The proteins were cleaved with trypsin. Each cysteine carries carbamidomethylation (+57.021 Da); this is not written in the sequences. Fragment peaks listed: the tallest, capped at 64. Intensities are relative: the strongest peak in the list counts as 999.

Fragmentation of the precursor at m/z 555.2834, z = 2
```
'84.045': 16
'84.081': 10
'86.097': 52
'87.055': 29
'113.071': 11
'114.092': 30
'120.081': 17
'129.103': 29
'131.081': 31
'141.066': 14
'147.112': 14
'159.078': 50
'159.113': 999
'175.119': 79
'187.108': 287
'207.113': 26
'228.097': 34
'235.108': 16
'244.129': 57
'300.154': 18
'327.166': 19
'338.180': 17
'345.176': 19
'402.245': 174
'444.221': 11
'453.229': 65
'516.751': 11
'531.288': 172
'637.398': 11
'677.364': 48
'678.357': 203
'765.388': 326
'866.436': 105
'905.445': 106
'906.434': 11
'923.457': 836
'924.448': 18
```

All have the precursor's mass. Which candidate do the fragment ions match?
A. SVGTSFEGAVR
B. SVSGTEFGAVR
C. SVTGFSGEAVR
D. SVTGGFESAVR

Option A: SVGTSFEGAVR.

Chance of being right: 0.99
Ion assignments: Imm-E-H2O = 84.045, Imm-F = 120.081, int(GT-CO) = 131.081, int(GT-H2O) = 141.066, int(GT) = 159.078, a2 = 159.113, y1 = 175.119, b2 = 187.108, int(SF-CO) = 207.113, int(SF) = 235.108, b3 = 244.129, b4-H2O = 327.166, b4 = 345.176, y4 = 402.245, y9-H2O 2+ = 453.229, y5 = 531.288, y6 = 678.357, y7 = 765.388, y8 = 866.436, y9-H2O = 905.445, y9-NH3 = 906.434, y9 = 923.457